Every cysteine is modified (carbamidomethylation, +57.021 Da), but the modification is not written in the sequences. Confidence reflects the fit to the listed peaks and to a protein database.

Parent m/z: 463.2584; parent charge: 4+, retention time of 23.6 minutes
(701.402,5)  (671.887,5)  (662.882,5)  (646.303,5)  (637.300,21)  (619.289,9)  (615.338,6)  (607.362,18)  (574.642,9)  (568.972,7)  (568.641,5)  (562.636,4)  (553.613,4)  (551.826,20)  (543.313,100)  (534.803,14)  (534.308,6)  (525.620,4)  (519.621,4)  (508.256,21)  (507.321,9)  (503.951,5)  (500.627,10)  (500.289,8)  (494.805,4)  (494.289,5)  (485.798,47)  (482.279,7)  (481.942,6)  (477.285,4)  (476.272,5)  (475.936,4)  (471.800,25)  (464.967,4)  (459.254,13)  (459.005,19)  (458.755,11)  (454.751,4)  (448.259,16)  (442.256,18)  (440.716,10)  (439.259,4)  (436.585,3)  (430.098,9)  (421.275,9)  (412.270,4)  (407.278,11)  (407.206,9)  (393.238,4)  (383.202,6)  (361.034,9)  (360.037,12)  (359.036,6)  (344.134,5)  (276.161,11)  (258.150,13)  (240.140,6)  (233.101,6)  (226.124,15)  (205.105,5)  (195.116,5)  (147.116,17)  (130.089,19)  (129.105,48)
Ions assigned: y9^2+ at 607.362 | y10^2+ +E at 671.887 | y10^3+ at 448.259 | y11^3+ +T at 481.942 | y12^3+ +M at 525.620 | y13^3+ +F at 574.642 | b3 +KFM at 407.206 | b4 +T at 508.256 | b5 +E at 637.300 | y10-18^2+ at 662.882 | b5-18 at 619.289 | precursor-18^4+ at 458.755 | precursor-17^4+ at 459.005 | precursor-17^4+ 13C at 459.254 | y11^3+ 13C at 482.279
Putative IDs: {"KFMTEQ(deam)LRKLGRWR": "probable, 90%"}
Mods: deamidation on Q6
Elemental formula: C83H136N26O20S
Error: -5.4 ppm
Intensity explained: 23%
Bond coverage: 5 of 13
Source protein: Uncharacterized protein C5orf52 (C5orf52, A6NGY3)
Protein's organism: Homo sapiens
Observed mass: 1849.004 Da

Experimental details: The specimen is from Homo sapiens. Peptides were generated by digestion with trypsin. Peptides were fragmented with HCD.